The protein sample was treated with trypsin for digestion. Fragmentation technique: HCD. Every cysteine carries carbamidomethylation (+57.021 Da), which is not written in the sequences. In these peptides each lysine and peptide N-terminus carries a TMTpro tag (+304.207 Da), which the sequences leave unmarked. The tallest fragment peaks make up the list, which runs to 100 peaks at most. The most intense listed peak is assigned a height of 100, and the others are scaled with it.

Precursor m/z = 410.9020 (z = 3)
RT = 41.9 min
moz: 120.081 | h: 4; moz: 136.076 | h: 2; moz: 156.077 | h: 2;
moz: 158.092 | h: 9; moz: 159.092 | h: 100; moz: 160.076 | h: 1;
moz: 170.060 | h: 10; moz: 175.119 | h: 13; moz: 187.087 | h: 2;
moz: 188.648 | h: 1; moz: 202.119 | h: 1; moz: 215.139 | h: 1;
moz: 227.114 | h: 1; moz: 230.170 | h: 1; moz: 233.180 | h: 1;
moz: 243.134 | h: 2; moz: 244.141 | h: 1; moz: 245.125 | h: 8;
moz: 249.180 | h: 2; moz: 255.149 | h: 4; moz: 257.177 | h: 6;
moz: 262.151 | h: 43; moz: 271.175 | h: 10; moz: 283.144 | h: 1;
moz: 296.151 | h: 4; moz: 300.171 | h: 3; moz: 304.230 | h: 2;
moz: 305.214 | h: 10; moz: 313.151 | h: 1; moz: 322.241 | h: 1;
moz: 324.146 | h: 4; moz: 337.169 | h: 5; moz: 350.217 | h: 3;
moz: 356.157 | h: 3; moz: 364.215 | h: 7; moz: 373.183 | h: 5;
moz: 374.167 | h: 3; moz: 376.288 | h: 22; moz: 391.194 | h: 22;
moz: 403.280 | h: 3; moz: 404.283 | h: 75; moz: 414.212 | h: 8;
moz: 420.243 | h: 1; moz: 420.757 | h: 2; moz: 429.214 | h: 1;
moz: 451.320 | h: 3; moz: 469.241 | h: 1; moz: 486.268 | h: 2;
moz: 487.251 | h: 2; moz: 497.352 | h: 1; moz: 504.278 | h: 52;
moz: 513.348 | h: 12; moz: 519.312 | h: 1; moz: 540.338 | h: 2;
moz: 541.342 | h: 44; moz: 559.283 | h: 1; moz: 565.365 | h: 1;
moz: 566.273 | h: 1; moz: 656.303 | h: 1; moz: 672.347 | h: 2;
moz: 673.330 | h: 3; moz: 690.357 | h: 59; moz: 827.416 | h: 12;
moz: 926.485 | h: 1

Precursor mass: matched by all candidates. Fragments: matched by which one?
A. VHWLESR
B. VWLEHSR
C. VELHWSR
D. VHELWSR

A
Looking at matched b and y ions, we get 12 for A, 5 for B, 5 for C and 8 for D.

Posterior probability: 99%
Peak annotations: y1-NH3 = 158.092, immonium W = 159.092, y1 = 175.119, internal-LE-CO = 215.139, internal-LE = 243.134, y2-H2O = 244.141, y2-NH3 = 245.125, y2 = 262.151, b2++ = 271.175, internal-HW-CO = 296.151, internal-WL = 300.171, whole tag = 305.214, internal-HW = 324.146, y5-NH3++ = 337.169, b3++ = 364.215, y3-H2O = 373.183, y3-NH3 = 374.167, a1 = 376.288, y3 = 391.194, b1 = 404.283, y6++ = 414.212, b4++ = 420.757, internal-WLE = 429.214, y4-H2O = 486.268, y4-NH3 = 487.251, y4 = 504.278, a2 = 513.348, b2 = 541.342, internal-HWLE = 566.273, y5-H2O = 672.347, y5-NH3 = 673.330, y5 = 690.357, y6 = 827.416